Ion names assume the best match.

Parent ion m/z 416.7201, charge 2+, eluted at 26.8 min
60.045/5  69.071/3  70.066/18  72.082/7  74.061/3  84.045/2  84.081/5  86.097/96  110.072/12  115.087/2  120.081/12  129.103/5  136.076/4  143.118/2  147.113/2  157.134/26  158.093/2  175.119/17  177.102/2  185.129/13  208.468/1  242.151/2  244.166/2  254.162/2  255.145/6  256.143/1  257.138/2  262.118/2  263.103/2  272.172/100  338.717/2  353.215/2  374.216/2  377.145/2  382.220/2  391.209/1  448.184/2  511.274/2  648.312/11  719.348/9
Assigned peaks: 175.12 (y(1) +R), 272.17 (y(2) +P), 648.31 (y(6)), 719.35 (y(7) +A), 185.13 (b(2) +IA), 242.15 (b(3) +G), 158.09 (y(1)-NH3), 254.16 (y(2)-H2O), 255.15 (y(2)-NH3), 157.13 (a(2)), 262.12 (int. GGF), 263.10 (int. FD), 377.15 (int. GGFD), 70.07 (immonium P), 86.10 (immonium L/I), 120.08 (immonium F)
Interpretation: IAGGFDPR - 99%
Mass error: +2.1 ppm
Intensity explained: 81%
Residues the ladder does not order: G4-D6

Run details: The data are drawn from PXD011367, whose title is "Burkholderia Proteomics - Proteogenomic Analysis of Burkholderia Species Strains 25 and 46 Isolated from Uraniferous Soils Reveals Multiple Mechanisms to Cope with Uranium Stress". This one is from Burkholderia sp. H5.7(2011). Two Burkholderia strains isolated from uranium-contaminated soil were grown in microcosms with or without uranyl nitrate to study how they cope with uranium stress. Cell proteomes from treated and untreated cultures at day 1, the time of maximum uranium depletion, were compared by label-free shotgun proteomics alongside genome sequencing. The enzyme used for digestion was trypsin. Instrument of acquisition: Q Exactive.